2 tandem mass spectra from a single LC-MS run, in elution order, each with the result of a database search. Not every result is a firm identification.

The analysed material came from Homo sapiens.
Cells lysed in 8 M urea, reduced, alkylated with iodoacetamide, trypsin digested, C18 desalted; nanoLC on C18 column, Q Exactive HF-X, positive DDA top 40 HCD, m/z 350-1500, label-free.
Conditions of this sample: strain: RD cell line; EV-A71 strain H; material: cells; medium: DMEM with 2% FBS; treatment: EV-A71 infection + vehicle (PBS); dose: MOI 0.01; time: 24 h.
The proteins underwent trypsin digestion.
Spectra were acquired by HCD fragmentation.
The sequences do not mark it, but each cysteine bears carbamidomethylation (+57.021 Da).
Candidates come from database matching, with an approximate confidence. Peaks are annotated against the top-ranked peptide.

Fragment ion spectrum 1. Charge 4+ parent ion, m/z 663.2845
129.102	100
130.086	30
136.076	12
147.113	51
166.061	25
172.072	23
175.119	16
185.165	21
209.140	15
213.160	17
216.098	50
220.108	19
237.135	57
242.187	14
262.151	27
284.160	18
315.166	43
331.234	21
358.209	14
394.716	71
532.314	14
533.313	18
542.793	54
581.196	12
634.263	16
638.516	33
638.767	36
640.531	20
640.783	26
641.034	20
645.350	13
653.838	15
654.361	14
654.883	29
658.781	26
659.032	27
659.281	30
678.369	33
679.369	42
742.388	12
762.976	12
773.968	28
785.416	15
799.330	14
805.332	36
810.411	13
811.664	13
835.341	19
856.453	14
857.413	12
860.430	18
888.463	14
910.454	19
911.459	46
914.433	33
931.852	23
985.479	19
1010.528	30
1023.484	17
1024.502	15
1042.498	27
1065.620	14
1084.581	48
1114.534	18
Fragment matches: 147.113 is y1, 331.234 is y3, 394.716 is y7^2, 805.332 is y20^3, 638.516 is y21^4, 237.135 is b2, 581.196 is b9^2, 931.852 is b15^2, 773.968 is b19^3, 811.664 is b20^3, 835.341 is b21^3, 129.102 is y1-H2O, 130.086 is y1-NH3, 209.140 is a2, 658.781 is precursor-H2O^4, 659.032 is precursor-NH3^4, 638.767 is y21^4 M+1, 659.281 is precursor-NH3^4 M+1
Possible peptides: {"VHKECCHGDLLECADDRADLAK plus a calcium ion in place of two protons (+37.947 Da), site not determined": "about even"}

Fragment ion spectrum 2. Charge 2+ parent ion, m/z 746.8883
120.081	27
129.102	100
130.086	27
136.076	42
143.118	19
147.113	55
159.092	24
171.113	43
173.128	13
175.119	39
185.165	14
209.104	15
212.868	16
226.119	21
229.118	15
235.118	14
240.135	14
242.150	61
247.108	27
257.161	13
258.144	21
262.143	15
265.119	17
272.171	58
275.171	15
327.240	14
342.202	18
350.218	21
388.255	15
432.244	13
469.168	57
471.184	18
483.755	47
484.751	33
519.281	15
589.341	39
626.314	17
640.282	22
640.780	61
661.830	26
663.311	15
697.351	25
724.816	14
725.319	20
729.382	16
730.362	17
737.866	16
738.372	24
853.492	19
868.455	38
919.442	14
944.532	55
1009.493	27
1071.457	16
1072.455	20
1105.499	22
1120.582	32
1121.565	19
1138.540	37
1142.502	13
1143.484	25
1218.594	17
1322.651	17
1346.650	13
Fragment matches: 147.113 is y1, 275.171 is y2, 388.255 is y3, 1009.493 is y9, 1138.540 is y10, 626.314 is y11^2, 1322.651 is y12, 661.830 is y12^2, 697.351 is y13^2, 171.113 is b2, 242.150 is b3, 919.442 is b9, 1218.594 is b12, 1346.650 is b13, 129.102 is y1-H2O, 130.086 is y1-NH3, 257.161 is y2-H2O, 258.144 is y2-NH3, 143.118 is a2, 738.372 is precursor-NH3^2
Possible peptides: {"VAAIEALNDGELQK with a sodium ion in place of a proton (+21.982 Da) (unlocalised)": "highly likely"}